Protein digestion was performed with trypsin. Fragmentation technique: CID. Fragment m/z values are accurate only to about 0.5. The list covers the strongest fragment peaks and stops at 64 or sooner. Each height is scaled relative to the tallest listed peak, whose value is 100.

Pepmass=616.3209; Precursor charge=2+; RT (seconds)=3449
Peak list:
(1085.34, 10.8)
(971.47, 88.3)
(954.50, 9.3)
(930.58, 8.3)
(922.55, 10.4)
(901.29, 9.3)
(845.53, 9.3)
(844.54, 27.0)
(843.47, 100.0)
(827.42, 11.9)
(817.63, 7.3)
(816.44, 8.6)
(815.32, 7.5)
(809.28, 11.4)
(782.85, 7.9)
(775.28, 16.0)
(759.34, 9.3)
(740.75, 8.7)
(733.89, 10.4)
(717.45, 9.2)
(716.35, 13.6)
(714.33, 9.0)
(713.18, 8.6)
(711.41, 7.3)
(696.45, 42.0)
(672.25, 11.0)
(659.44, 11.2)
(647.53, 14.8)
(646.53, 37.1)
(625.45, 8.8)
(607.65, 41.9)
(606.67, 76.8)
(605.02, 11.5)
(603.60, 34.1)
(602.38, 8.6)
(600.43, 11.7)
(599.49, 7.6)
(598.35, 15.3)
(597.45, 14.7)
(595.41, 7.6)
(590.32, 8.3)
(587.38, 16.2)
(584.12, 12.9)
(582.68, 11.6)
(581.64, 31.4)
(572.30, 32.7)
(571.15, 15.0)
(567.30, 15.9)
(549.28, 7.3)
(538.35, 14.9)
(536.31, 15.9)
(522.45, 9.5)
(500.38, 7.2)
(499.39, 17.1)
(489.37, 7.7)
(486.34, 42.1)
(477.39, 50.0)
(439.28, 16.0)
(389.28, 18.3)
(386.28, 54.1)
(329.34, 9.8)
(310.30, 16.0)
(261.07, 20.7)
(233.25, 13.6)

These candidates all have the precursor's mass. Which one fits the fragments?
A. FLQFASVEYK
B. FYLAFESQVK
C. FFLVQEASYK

Answer: A (FLQFASVEYK).

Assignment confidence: high, 99%
Assignments:
m/z 233.25: a2
m/z 261.07: b2
m/z 310.30: y2
m/z 389.28: b3
m/z 439.28: y3
m/z 486.34: y8^2
m/z 536.31: b4
m/z 538.35: y4
m/z 590.32: b5-NH3
m/z 625.45: y5
m/z 696.45: y6
m/z 843.47: y7
m/z 844.54: y7 isotope
m/z 922.55: b8
m/z 954.50: y8-NH3
m/z 971.47: y8